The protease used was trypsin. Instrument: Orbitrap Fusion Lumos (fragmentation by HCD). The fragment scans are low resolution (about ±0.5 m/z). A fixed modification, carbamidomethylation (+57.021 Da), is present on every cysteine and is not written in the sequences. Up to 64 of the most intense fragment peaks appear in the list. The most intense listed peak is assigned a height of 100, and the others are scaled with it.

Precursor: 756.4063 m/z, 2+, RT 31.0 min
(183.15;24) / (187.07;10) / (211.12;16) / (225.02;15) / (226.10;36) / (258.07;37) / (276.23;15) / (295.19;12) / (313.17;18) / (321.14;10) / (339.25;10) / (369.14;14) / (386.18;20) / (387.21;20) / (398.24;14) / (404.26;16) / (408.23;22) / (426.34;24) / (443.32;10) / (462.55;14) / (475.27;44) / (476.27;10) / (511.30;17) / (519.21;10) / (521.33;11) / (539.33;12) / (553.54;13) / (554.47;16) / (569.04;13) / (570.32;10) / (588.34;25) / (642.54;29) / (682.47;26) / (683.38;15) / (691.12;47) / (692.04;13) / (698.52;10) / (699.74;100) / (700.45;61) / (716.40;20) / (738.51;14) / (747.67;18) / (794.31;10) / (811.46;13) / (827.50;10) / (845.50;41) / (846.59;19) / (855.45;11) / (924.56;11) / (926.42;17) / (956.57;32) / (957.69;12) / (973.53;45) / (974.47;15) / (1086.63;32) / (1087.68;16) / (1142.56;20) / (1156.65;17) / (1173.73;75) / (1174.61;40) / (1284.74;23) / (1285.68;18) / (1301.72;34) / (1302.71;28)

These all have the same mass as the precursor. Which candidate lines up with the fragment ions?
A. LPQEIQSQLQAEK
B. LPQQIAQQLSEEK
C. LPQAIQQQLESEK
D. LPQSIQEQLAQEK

D, sequence LPQSIQEQLAQEK. b and y ions matched: 10 for A, 6 for B, 6 for C and 16 for D.

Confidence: 99%
Peak annotations: 699.74 (y12^2); 1173.73 (y10); 973.53 (y8); 475.27 (y4); 845.50 (y7); 1174.61 (y10 M+1); 1301.72 (y11); 1086.63 (y9); 1302.71 (y11 M+1); 588.34 (y5); 426.34 (b4); 183.15 (a2); 1284.74 (y11-17); 408.23 (b4-18); 716.40 (y6); 846.59 (y7 M+1); 747.67 (precursor-18^2); 1285.68 (y11-17 M+1); 1156.65 (y10-17); 511.30 (a5); 404.26 (y3); 1087.68 (y9 M+1); 211.12 (b2); 974.47 (y8 M+1); 276.23 (y2); 398.24 (a4); 539.33 (b5); 924.56 (b8); 521.33 (b5-18); 339.25 (b3); 827.50 (y7-18); 476.27 (y4 M+1); 321.14 (b3-18)